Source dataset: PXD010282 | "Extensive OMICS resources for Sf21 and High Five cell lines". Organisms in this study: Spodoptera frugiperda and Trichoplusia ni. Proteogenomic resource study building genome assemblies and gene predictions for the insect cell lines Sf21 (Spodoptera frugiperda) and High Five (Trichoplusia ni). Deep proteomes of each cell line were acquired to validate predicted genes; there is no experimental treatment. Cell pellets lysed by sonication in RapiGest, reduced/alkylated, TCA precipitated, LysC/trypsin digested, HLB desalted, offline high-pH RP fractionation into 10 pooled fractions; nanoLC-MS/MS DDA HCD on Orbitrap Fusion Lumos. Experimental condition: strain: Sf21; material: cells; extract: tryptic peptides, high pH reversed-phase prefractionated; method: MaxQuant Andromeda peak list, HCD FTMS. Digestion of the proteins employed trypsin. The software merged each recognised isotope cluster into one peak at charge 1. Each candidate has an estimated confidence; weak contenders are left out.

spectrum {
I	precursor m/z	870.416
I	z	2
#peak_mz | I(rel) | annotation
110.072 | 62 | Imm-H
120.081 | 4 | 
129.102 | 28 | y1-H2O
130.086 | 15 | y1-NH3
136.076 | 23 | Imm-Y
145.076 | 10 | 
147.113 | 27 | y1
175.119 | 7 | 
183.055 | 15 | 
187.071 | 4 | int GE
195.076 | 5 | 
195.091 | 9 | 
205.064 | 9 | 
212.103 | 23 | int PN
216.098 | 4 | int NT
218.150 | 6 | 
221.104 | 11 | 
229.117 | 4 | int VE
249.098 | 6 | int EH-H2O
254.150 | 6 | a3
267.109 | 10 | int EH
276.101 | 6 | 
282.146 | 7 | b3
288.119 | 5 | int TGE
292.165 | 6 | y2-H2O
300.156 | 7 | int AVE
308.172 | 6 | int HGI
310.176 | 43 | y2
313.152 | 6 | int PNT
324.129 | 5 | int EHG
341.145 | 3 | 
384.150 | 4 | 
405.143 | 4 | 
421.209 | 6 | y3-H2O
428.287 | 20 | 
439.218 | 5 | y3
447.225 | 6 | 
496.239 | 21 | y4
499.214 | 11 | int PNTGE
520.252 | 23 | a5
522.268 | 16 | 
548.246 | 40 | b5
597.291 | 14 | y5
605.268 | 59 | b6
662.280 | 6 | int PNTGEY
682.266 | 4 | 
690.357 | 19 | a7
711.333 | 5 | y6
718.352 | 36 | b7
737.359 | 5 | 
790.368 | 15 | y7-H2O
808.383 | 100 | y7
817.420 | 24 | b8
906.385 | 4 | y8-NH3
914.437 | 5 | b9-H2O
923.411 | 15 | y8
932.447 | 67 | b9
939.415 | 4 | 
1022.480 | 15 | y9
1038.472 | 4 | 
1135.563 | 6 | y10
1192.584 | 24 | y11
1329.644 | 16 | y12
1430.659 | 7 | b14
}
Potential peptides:
1. [-17.0265]-QAVEHGIVDPNTGEYK | 0.99
PTMs: cyclisation to pyroglutamate on the N-terminus
Calculated monoisotopic mass: 1738.8162 Da
Bond coverage: 13 of 15
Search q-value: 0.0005